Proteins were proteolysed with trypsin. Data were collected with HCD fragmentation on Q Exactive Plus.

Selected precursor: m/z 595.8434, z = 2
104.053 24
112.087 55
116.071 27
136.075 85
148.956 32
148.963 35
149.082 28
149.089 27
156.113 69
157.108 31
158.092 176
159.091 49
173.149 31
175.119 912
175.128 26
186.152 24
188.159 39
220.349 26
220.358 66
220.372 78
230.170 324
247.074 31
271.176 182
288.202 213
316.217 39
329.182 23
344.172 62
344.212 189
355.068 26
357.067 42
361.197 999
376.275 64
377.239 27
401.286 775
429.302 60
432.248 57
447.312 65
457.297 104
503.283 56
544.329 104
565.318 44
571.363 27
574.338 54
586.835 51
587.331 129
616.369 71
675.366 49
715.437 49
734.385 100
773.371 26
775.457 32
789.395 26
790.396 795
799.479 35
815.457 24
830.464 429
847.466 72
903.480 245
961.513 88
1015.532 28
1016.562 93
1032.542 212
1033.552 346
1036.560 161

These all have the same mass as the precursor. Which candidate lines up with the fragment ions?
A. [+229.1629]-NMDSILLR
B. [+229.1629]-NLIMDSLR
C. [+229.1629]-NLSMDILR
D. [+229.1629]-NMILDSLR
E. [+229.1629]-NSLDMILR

Option C.

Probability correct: 99%
Annotated peaks:
175.119	y1
288.202	y2
401.286	y3
734.385	y6
847.466	y7
344.212	b1
457.297	b2
544.329	b3
675.366	b4
790.396	b5
903.480	b6
1016.562	b7
157.108	y1-18
158.092	y1-17
271.176	y2-17
773.371	b5-17
316.217	a1
429.302	a2
586.835	parent-18(2+)
587.331	parent-17(2+)
247.074	internal MD
104.053	M immonium
112.087	R-17 immonium
230.170	intact tag